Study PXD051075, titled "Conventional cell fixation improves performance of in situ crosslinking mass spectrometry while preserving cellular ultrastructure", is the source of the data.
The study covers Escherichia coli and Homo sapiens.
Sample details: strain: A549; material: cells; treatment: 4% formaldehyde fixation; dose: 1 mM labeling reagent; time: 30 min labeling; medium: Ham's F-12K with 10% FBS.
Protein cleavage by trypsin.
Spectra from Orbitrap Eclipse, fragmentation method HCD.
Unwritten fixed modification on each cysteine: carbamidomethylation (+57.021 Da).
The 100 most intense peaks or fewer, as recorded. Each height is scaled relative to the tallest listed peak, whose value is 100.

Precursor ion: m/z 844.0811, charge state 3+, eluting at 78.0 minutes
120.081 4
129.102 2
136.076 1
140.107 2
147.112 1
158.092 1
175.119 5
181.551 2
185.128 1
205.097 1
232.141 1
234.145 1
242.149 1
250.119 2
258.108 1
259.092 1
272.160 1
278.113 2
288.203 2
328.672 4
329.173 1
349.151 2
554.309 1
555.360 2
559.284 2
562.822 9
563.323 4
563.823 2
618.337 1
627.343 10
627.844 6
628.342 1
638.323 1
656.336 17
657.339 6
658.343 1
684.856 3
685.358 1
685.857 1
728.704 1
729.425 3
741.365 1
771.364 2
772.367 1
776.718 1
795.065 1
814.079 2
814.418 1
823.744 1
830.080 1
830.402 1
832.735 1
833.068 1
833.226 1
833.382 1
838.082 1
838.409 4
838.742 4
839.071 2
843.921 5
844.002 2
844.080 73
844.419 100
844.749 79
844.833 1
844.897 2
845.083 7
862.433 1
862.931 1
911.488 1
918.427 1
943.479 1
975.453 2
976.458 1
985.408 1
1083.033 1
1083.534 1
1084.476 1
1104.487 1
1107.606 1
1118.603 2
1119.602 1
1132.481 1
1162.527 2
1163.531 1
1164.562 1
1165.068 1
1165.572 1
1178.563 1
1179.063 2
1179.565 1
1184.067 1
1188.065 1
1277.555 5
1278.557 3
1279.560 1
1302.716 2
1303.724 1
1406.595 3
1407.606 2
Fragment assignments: 844.42 prec+++ isotope, 844.75 prec+++ 2nd isotope, 844.08 prec+++, 627.34 y11++, 562.82 y10++, 845.08 prec+++ 3rd isotope, 627.84 y11++ isotope, 175.12 y1+, 1277.56 b11+, 838.74 prec-NH3+++ isotope, 563.32 y10++ isotope, 838.41 prec-NH3+++, 120.08 imm F, 1278.56 b11+ isotope, 684.86 y12++, 1406.60 b12+, 1407.61 b12+ isotope, 563.82 y10++ 2nd isotope, 1179.06 b21++ isotope, 349.15 b4+, 555.36 y5+, 288.20 y2+, 1162.53 b10+, 839.07 prec-NH3+++ 2nd isotope, 838.08 prec-H2O+++, 685.36 y12++ isotope, 1179.57 b21++ 2nd isotope, 911.49 y8-NH3+, 205.10 b2+, 628.34 y11++ 2nd isotope, 1178.56 b21++, 1107.61 y10-NH3+, 618.34 y11-H2O++, 1163.53 b10+ isotope, 158.09 y1-NH3+, 1083.03 y18-NH3++, 862.93 y15-NH3++ isotope, 1083.53 y18-NH3++ isotope, 685.86 y12++ 2nd isotope, 1279.56 b11+ 2nd isotope, 554.31 y10-NH3++, 862.43 y15-NH3++
Best match: FGSGPCK[Propionyl]TRDDEPVCGRPLGIR, probability 0.40; none of these, probability 0.60